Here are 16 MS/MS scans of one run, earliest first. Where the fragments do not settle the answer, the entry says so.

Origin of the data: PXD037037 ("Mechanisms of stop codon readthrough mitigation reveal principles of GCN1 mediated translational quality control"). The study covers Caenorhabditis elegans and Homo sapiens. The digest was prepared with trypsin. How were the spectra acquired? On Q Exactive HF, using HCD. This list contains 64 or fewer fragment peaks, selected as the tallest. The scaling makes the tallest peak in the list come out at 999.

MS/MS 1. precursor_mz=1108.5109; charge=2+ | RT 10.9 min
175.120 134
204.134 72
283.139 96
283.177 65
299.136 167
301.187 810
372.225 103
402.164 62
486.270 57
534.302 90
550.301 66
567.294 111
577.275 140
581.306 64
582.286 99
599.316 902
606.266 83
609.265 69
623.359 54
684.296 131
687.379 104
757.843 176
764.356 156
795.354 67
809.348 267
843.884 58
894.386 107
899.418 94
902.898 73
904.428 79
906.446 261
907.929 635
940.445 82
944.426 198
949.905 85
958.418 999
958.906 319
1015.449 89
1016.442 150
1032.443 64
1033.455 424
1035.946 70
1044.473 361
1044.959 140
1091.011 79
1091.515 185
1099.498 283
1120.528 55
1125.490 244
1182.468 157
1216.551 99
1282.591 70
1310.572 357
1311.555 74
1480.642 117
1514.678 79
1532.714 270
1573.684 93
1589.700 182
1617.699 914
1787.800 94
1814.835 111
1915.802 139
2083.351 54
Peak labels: 958.418 -> b20++, 1617.699 -> b17, 599.316 -> y6, 301.187 -> y3, 907.929 -> y18++, 1044.473 -> y21++, 1310.572 -> b14, 1099.498 -> parent-H2O++, 1532.714 -> y15, 809.348 -> b17++, 906.446 -> y9, 1125.490 -> b12, 1091.515 -> y11, 1589.700 -> a17, 299.136 -> GQP(ox) internal, 1915.802 -> b20, 684.296 -> b8, 1480.642 -> b16, 1814.835 -> y18, 894.386 -> b19++, 582.286 -> y6-NH3, 283.139 -> PGQ internal, 899.418 -> y18-NH3++, 949.905 -> b20-NH3++, 606.266 -> P(ox)GHP(ox)GQ internal, 204.134 -> y2, 283.177 -> y3-H2O, 402.164 -> b5, 486.270 -> y5
Suggested sequence: GASGEPGQP(ox)GRDGQP(ox)GHP(ox)GQPGK
Posterior probability: 70%
Measured neutral mass: 2215.007 Da

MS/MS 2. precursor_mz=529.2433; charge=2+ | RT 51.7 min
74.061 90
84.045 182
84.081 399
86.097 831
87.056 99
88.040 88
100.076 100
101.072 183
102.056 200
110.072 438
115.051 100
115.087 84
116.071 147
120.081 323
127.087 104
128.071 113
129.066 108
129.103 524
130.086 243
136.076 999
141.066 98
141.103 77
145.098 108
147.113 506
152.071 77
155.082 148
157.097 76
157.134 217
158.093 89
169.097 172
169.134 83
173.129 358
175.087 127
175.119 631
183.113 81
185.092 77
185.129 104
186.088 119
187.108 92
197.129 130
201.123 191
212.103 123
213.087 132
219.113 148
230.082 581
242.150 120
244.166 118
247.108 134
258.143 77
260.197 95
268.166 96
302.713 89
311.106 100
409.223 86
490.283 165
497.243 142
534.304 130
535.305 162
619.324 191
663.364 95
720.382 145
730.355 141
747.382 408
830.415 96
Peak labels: 136.076 -> immonium Y, 86.097 -> immonium L/I, 175.119 -> y1, 747.382 -> y5, 102.056 -> immonium E, 619.324 -> y4, 101.072 -> immonium Q, 84.045 -> immonium E-H2O, 490.283 -> y3, 497.243 -> parent-CH4SO++, 730.355 -> y5-NH3, 247.108 -> b2-CH4SO, 311.106 -> b2, 830.415 -> y6-CH4SO, 158.093 -> y1-NH3
Suggested sequence: YM(ox)QEIW(ox)R
Posterior probability: 65%
Measured neutral mass: 1056.472 Da

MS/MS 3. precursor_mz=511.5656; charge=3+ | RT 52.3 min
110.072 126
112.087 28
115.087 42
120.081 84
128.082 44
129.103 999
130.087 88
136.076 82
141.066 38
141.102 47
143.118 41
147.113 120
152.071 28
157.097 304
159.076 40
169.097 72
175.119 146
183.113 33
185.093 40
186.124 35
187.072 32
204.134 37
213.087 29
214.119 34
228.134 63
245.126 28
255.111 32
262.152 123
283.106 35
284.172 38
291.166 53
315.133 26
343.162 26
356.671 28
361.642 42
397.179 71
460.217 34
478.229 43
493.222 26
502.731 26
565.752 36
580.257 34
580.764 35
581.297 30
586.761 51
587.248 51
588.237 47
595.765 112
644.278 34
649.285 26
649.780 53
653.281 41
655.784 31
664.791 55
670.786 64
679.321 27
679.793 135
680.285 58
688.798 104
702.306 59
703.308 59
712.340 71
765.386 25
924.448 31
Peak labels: no ion series assigned
Suggested sequence: unknown
Measured neutral mass: 1531.675 Da

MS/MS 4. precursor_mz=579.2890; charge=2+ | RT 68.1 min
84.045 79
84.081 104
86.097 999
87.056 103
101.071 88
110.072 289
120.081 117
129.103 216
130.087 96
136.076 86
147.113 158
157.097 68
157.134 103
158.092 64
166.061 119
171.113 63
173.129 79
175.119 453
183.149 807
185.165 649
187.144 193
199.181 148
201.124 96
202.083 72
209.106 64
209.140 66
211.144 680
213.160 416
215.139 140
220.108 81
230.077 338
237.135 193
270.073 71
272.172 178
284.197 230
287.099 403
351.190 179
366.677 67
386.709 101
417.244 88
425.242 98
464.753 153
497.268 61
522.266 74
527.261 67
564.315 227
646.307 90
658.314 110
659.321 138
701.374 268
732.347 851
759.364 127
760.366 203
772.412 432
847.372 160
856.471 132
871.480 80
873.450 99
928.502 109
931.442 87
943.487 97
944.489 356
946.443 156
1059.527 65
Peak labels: 86.097 -> immonium L/I, 175.119 -> y1, 772.412 -> y6, 287.099 -> b3, 230.077 -> b2, 110.072 -> immonium H, 701.374 -> y5, 564.315 -> y4, 351.190 -> y5++, 464.753 -> y8++, 120.081 -> immonium F, 928.502 -> y8, 87.056 -> a1, 386.709 -> y6++, 417.244 -> y3, 871.480 -> y7, 84.045 -> immonium E-H2O, 522.266 -> y9++, 202.083 -> a2, 270.073 -> b3-NH3, 527.261 -> HFLE internal, 158.092 -> y1-NH3
Suggested sequence: NN(deam)GVAHFLER
Posterior probability: 98%
Calculated monoisotopic mass: 1156.5625 Da; Mass error: +0.8 ppm; Protein match: Cytochrome b-c1 complex subunit 1, mitochondrial (ucr-1, P98080); Measured neutral mass: 1156.563 Da

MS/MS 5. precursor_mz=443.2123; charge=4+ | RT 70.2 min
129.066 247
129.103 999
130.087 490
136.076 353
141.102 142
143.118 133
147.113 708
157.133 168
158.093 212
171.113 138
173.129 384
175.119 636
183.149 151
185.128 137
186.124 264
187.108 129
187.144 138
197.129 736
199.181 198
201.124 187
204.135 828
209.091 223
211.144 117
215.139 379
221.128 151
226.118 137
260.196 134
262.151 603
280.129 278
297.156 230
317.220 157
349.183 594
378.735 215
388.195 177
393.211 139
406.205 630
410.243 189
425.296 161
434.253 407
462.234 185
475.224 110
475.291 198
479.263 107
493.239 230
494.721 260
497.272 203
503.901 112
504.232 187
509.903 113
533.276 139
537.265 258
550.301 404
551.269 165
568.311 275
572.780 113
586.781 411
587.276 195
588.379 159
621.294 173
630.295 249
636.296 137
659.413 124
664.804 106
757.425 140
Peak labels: 175.119 -> y1, 406.205 -> y4, 262.151 -> y2, 349.183 -> y3, 586.781 -> b10-H2O++, 215.139 -> a2, 494.721 -> b8-H2O++, 630.295 -> b11-H2O++, 493.239 -> y5, 158.093 -> y1-NH3, 587.276 -> b10-NH3++, 388.195 -> y4-H2O, 509.903 -> y14+++, 475.224 -> y5-H2O
Suggested sequence: EIEELKPEIASSGSSR plus a calcium ion in place of two protons (+37.947 Da), site not determined
Posterior probability: 40%
Measured neutral mass: 1768.820 Da

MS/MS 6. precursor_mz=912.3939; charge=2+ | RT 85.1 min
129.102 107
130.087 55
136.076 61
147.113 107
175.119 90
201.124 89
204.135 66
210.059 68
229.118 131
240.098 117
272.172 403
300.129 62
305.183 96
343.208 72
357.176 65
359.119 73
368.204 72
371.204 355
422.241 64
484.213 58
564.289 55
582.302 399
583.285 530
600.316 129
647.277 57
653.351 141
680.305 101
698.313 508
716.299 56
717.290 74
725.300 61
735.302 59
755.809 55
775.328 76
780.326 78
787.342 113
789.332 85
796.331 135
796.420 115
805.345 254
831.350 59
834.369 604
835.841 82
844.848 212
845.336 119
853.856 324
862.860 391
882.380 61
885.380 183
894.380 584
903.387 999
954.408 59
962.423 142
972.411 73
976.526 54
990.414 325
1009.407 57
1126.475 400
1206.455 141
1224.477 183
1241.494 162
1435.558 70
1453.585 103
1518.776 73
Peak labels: no ion series assigned
Suggested sequence: unassigned
Measured neutral mass: 1822.773 Da

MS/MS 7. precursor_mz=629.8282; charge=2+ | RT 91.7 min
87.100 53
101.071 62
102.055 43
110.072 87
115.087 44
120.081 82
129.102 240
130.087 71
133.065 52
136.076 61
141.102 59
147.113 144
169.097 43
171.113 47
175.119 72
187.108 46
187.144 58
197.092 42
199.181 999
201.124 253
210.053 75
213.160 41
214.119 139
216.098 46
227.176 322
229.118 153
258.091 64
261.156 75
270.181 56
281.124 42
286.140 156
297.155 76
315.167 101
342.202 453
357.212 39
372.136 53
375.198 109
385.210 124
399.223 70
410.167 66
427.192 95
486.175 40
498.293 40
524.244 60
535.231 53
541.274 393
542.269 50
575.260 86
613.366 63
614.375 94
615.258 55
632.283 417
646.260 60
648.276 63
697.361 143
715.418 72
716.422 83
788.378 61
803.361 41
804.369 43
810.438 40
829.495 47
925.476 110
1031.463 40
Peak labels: no ion series assigned
Suggested sequence: no reliable match
Measured neutral mass: 1257.642 Da

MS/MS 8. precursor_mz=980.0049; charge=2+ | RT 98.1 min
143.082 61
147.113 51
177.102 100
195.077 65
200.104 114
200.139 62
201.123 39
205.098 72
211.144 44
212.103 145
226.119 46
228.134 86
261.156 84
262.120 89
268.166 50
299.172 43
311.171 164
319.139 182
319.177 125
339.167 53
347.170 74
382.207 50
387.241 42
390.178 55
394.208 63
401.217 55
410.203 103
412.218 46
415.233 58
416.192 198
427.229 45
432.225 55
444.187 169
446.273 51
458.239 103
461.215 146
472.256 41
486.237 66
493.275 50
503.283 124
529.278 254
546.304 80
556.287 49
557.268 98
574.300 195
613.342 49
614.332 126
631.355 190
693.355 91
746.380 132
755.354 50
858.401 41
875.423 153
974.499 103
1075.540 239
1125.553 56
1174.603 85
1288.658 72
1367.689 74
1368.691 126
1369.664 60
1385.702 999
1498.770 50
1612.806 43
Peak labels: 1385.702 -> y12, 1075.540 -> y9, 574.300 -> b6, 631.355 -> y5, 319.139 -> GFN internal, 444.187 -> b5-NH3, 311.171 -> PNV internal, 875.423 -> y7, 461.215 -> b5, 212.103 -> PN internal, 746.380 -> y6, 614.332 -> y5-NH3, 319.177 -> a4, 200.104 -> b3, 974.499 -> y8, 177.102 -> GF-CO internal, 557.268 -> b6-NH3, 693.355 -> y12++, 262.120 -> FN internal, 228.134 -> NL internal, 1174.603 -> y10, 261.156 -> y2, 546.304 -> a6, 1367.689 -> y12-H2O, 347.170 -> b4, 1288.658 -> y11, 205.098 -> GF internal, 200.139 -> NL-CO internal, 143.082 -> b2, 390.178 -> AGFN internal, 432.225 -> GFNL internal, 147.113 -> y1, 446.273 -> y3, 556.287 -> b6-H2O, 412.218 -> PNVT internal, 211.144 -> LP internal, 858.401 -> y7-NH3, 472.256 -> FNLP internal, 201.123 -> VT internal
Suggested sequence: AAGFNLPNVTVEDQGK(cam)NK
Posterior probability: 70%
Measured neutral mass: 1957.995 Da

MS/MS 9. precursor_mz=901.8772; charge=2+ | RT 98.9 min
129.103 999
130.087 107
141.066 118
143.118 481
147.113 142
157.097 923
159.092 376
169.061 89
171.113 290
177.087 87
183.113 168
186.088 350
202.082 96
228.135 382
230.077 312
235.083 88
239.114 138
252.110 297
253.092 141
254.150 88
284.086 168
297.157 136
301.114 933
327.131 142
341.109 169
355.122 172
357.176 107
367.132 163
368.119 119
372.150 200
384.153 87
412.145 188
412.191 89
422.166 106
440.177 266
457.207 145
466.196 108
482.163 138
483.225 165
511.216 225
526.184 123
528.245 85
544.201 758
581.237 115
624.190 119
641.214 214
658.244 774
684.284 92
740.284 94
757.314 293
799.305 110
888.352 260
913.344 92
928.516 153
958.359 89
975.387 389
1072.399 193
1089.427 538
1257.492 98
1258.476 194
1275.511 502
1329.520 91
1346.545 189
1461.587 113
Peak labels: 129.103 -> a2, 301.114 -> AND internal, 157.097 -> b2, 658.244 -> y6, 544.201 -> y5, 1089.427 -> y10, 1275.511 -> y11, 143.118 -> VA-CO internal, 975.387 -> y9, 228.135 -> b3, 159.092 -> immonium W, 186.088 -> AN internal, 230.077 -> ND internal, 252.110 -> NH internal, 757.314 -> y7, 171.113 -> VA internal, 440.177 -> b5-NH3, 888.352 -> y8, 511.216 -> b6-NH3, 641.214 -> y6-NH3, 372.150 -> ANDA internal, 1258.476 -> y11-NH3, 1072.399 -> y10-NH3, 1346.545 -> y12, 457.207 -> b5, 253.092 -> HD internal, 482.163 -> NHDD internal, 368.119 -> HDD internal, 1257.492 -> y11-H2O, 202.082 -> NS internal, 740.284 -> y7-NH3, 1329.520 -> y12-NH3, 958.359 -> y9-NH3, 177.087 -> y2, 528.245 -> b6
Suggested sequence: GVANDAWNSMVNHDDSA
Posterior probability: 99%
Calculated monoisotopic mass: 1801.7326 Da; Mass error: +4.0 ppm; Protein match: Putative cuticle collagen 80 (col-80, Q09456); Measured neutral mass: 1801.740 Da

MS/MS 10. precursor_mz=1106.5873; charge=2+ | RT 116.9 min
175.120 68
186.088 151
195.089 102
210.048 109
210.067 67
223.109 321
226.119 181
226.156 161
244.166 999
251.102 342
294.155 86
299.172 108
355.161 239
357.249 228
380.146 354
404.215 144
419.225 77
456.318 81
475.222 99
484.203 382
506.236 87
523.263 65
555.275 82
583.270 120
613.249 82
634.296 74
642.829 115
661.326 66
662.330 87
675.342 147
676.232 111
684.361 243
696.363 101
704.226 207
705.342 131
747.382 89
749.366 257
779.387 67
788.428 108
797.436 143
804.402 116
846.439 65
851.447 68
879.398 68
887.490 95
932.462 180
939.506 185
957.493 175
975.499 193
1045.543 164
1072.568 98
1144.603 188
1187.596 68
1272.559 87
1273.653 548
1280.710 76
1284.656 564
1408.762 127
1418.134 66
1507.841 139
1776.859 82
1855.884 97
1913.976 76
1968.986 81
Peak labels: 244.166 -> y2, 1273.653 -> b11, 484.203 -> EPQE internal, 355.161 -> EPQ internal, 357.249 -> y3, 1144.603 -> b10, 939.506 -> y8, 932.462 -> b8, 957.493 -> y16++, 1045.543 -> b9, 226.156 -> y2-H2O, 186.088 -> b2, 1507.841 -> y13, 705.342 -> b6, 1408.762 -> y12, 583.270 -> PQEEV internal, 804.402 -> b7, 299.172 -> b3, 696.363 -> y12-NH3++, 1855.884 -> b16, 747.382 -> PDH(cam)VQI internal, 506.236 -> PDH(cam)V internal, 456.318 -> y4, 1968.986 -> b17, 1280.710 -> y11, 1913.976 -> y16, 634.296 -> PDH(cam)VQ internal, 851.447 -> y14++
Suggested sequence: NALPDH(cam)VQIVEPQEEVLPK
Posterior probability: 70%
Measured neutral mass: 2211.160 Da

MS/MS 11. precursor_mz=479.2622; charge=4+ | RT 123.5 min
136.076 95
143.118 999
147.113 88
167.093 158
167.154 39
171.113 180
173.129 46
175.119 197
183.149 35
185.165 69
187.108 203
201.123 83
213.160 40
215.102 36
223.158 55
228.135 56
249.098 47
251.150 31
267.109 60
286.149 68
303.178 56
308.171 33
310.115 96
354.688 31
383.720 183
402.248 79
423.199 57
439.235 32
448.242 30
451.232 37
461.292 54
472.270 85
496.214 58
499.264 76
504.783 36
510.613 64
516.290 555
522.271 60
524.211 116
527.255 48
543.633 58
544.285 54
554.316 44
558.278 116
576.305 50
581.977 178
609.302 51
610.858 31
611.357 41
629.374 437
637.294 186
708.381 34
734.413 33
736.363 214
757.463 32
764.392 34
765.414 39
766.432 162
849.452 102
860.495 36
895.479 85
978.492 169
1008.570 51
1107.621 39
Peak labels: 143.118 -> a2, 516.290 -> y4, 629.374 -> y5, 187.108 -> DV-CO internal, 175.119 -> y1, 383.720 -> y6++, 171.113 -> b2, 581.977 -> y14+++, 766.432 -> y6, 524.211 -> DVDH(cam) internal, 310.115 -> DH(cam) internal, 472.270 -> y11+++, 895.479 -> y7, 402.248 -> y3, 499.264 -> y4-NH3, 185.165 -> LV-CO internal, 286.149 -> y2-NH3, 510.613 -> y12+++, 522.271 -> VDH(cam)L internal, 267.109 -> EH internal, 543.633 -> y13+++, 423.199 -> DH(cam)L internal, 228.135 -> IN internal, 303.178 -> y2, 249.098 -> EH-H2O internal, 554.316 -> y9++, 611.357 -> y10++ isotope, 213.160 -> LV internal, 1107.621 -> y9, 765.414 -> y12++, 504.783 -> y8++, 215.102 -> DV internal, 308.171 -> H(cam)L internal, 439.235 -> y7-H2O++, 251.150 -> HI internal, 610.858 -> y10++, 448.242 -> y7++
Suggested sequence: GLDVDH(cam)LVIEHINVQR
Posterior probability: 65%
Not ruled out: GLDVD(cam)HLVIEHINVQR [5%]
Measured neutral mass: 1913.020 Da

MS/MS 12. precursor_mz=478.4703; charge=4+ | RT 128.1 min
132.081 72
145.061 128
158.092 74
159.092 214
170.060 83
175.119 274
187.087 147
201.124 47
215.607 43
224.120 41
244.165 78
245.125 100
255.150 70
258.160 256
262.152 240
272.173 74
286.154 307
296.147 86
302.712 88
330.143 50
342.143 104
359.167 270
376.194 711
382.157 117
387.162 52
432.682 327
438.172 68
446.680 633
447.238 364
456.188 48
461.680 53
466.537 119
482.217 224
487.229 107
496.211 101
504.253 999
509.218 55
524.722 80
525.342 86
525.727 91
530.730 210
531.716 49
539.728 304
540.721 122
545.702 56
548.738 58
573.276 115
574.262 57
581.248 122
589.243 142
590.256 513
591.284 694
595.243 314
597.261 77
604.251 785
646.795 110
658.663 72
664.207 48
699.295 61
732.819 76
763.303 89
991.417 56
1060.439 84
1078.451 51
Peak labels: 504.253 -> y5, 376.194 -> y3, 591.284 -> y6, 286.154 -> b2, 175.119 -> y1, 359.167 -> y3-NH3, 258.160 -> a2, 262.152 -> y2, 159.092 -> immonium W, 145.061 -> SG internal, 573.276 -> y6-H2O, 487.229 -> y5-NH3, 245.125 -> y2-NH3, 763.303 -> b6, 296.147 -> y6++, 1060.439 -> b9-H2O, 158.092 -> y1-NH3, 574.262 -> y6-NH3, 991.417 -> b8, 1078.451 -> b9, 330.143 -> SGAN internal, 201.124 -> IS internal, 215.607 -> y4-NH3++, 224.120 -> y4++
Suggested sequence: VWLDPNEVSEISGANSR, carrying a calcium ion in place of two protons (+37.947 Da) at an undetermined site
Posterior probability: 90%
Protein match: Large ribosomal subunit protein eL19 (rpl-19, O02639); Measured neutral mass: 1909.852 Da

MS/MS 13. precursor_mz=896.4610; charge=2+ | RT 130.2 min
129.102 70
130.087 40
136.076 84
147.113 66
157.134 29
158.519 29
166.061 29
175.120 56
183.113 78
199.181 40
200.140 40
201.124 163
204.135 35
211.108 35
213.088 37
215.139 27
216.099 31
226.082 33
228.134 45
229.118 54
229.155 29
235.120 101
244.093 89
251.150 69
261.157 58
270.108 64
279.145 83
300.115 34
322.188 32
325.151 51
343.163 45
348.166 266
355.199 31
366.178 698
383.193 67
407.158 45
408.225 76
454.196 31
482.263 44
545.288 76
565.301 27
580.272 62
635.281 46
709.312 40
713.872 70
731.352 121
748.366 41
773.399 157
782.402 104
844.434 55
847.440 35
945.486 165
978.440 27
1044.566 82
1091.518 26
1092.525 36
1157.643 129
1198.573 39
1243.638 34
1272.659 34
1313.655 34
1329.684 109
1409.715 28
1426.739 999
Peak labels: 1426.739 -> y13, 366.178 -> b3, 348.166 -> b3-H2O, 945.486 -> y8, 201.124 -> a2, 773.399 -> y14-H2O++, 1157.643 -> y10, 731.352 -> y6, 1329.684 -> y12, 782.402 -> y14++, 235.120 -> HP internal, 545.288 -> y4, 713.872 -> y13++, 251.150 -> IH internal, 383.193 -> PGDL internal, 270.108 -> PGD internal, 844.434 -> y7, 229.118 -> b2, 635.281 -> b6, 482.263 -> PGDLV internal, 748.366 -> b7, 847.440 -> b8, 211.108 -> b2-H2O, 1272.659 -> y11, 229.155 -> y2, 1409.715 -> y13-NH3, 215.139 -> TI internal
Suggested sequence: DIHPGDLVTIGEC(cam)RPL
Posterior probability: 99%
Calculated monoisotopic mass: 1790.8985 Da; Mass error: +5.0 ppm; Protein match: Small ribosomal subunit protein uS17 (rps-11, Q20206); Measured neutral mass: 1790.907 Da

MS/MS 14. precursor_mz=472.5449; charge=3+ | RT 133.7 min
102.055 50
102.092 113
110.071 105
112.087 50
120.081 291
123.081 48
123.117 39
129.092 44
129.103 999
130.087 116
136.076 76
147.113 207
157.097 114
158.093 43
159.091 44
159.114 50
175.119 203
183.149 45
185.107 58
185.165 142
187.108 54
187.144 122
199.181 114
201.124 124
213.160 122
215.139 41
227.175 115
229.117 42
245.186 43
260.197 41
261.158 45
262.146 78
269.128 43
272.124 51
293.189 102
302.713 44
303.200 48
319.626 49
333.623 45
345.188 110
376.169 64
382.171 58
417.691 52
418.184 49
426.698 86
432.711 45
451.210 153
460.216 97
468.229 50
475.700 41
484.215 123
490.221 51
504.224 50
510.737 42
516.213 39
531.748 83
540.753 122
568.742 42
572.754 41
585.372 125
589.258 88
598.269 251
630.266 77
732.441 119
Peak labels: 129.103 -> a2, 598.269 -> y10-CH4SO++, 175.119 -> y1, 451.210 -> parent-CH4SO+++, 484.215 -> y8-CH4SO++, 540.753 -> y9-CH4SO++, 157.097 -> b2, 345.188 -> y3-CH4SO, 630.266 -> y10++, 382.171 -> y9+++, 272.124 -> b3, 112.087 -> immonium R-NH3, 158.093 -> y1-NH3, 572.754 -> y9++, 516.213 -> y8++
Suggested sequence: GVDLDQLLDM(ox)SR, carrying a calcium ion in place of two protons (+37.947 Da) at an undetermined site
Posterior probability: 35%
Measured neutral mass: 1414.613 Da

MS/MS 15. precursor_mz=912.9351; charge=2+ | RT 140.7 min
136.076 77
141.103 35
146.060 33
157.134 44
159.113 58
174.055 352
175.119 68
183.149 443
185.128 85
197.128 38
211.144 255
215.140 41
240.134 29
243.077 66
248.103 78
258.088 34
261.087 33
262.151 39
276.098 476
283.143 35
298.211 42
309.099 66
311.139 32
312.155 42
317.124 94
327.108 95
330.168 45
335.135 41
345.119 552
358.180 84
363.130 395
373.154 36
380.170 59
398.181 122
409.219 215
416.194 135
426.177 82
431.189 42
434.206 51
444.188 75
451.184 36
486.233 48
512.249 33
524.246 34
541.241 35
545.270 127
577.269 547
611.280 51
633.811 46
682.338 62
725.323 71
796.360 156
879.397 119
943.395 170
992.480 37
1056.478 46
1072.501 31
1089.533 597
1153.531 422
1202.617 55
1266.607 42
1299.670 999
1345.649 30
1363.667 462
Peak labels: 1299.670 -> y12-CH4SO, 1089.533 -> y10-CH4SO, 345.119 -> b3-H2O, 577.269 -> y10++, 276.098 -> b2, 1363.667 -> y12, 183.149 -> PL-CO internal, 1153.531 -> y10, 363.130 -> b3, 211.144 -> PL internal, 409.219 -> y3, 943.395 -> y8, 796.360 -> y7, 545.270 -> y10-CH4SO++, 879.397 -> y8-CH4SO, 358.180 -> PIM(ox) internal, 248.103 -> a2, 444.188 -> b4-H2O, 725.323 -> y6, 175.119 -> y1, 682.338 -> y12++, 1202.617 -> y11-CH4SO, 611.280 -> y5, 1056.478 -> y9, 633.811 -> y11++, 1266.607 -> y11, 335.135 -> a3, 262.151 -> y2, 197.128 -> VP internal, 992.480 -> y9-CH4SO, 541.241 -> b5-H2O, 524.246 -> y4, 258.088 -> b2-H2O, 1345.649 -> y12-H2O
Suggested sequence: GW(diox)SVPLPIM(ox)ANSDFSR
Posterior probability: 90%
Calculated monoisotopic mass: 1823.8512 Da; Mass error: +2.4 ppm; Protein match: Large ribosomal subunit protein uL4 (rpl-4, O02056); Measured neutral mass: 1823.856 Da

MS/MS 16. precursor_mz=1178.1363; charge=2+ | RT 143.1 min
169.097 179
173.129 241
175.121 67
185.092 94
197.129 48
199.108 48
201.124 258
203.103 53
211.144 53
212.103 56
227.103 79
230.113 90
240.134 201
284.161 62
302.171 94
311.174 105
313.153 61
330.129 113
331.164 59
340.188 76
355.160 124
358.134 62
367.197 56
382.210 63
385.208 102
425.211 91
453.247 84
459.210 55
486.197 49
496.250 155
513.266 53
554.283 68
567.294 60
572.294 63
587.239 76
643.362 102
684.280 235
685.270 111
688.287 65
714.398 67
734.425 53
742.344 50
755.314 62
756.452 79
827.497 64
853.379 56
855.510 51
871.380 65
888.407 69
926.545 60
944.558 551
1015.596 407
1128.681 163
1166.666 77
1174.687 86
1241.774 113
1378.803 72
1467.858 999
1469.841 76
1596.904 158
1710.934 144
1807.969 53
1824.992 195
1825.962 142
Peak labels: 1467.858 -> y13, 944.558 -> y8, 1015.596 -> y9, 201.124 -> b2, 173.129 -> a2, 1824.992 -> y16, 169.097 -> AP internal, 1128.681 -> y10, 1596.904 -> y14, 1710.934 -> y15, 1241.774 -> y11, 643.362 -> PLRFE internal, 385.208 -> b4-H2O, 185.092 -> TT-H2O internal, 302.171 -> b3, 230.113 -> TQ internal, 227.103 -> EP internal, 340.188 -> PEL internal, 888.407 -> b8, 871.380 -> b8-NH3, 284.161 -> b3-H2O, 358.134 -> NNE internal, 313.153 -> TTQ-H2O internal, 926.545 -> y8-H2O, 331.164 -> TTQ internal, 212.103 -> TQ-H2O internal, 211.144 -> PL internal, 1807.969 -> y16-NH3, 513.266 -> b5-H2O, 734.425 -> y6, 203.103 -> TT internal, 742.344 -> b7-NH3, 486.197 -> QNNE internal, 199.108 -> EP-CO internal
Suggested sequence: TVTTQNNEPELLAPLRFEIVA
Posterior probability: 99%
Calculated monoisotopic mass: 2354.2482 Da; Mass error: +4.2 ppm; Protein match: Large ribosomal subunit protein eL21 (rpl-21, P34334); Measured neutral mass: 2354.258 Da